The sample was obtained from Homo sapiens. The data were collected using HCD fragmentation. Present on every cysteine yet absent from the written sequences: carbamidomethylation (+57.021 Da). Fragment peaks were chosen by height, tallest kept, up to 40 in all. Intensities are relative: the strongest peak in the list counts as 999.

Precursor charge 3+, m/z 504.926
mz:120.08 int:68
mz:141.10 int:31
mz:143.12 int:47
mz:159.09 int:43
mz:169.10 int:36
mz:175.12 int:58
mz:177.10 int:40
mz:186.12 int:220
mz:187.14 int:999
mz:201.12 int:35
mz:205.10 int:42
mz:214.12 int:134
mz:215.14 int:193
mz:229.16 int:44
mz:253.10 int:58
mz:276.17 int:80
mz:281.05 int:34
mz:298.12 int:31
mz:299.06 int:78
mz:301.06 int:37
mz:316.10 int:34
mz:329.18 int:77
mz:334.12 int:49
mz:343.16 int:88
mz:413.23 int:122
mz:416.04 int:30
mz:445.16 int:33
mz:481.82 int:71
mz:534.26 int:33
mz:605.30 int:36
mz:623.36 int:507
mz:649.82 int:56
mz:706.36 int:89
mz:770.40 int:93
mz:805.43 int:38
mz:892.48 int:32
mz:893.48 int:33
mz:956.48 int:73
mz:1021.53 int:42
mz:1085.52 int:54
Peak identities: 175.12 = y1 +R, 276.17 = y2 +T, 413.23 = y3 +H, 623.36 = y5 +PI, 770.40 = y6 +M[Oxidation], 956.48 = y7 +W, 1085.52 = y8 +E, 649.82 = y10++ +NV, 706.36 = y11++ +L, 215.14 = b2 +TL, 329.18 = b3 +N, 892.48 = y7-CH4SO, 1021.53 = y8-CH4SO, 534.26 = y8-H2O++, 187.14 = a2, 186.12 = NV-CO internal, 214.12 = NV internal, 334.12 = WM[Oxidation] internal, 343.16 = NVE internal, 159.09 = imm W, 893.48 = y7-CH4SO isotope
Rank 1: TLNVEWM[Oxidation]PIHTR
P(correct): 0.99
Modified residues: oxidation on M7
Elemental formula: C67H105N19O19S
Cleavages seen: 10 of 11
Source protein: Solute carrier family 22 member 6 (SLC22A6, Q4U2R8)
Taxon: Homo sapiens
Precursor neutral mass: 1511.756 Da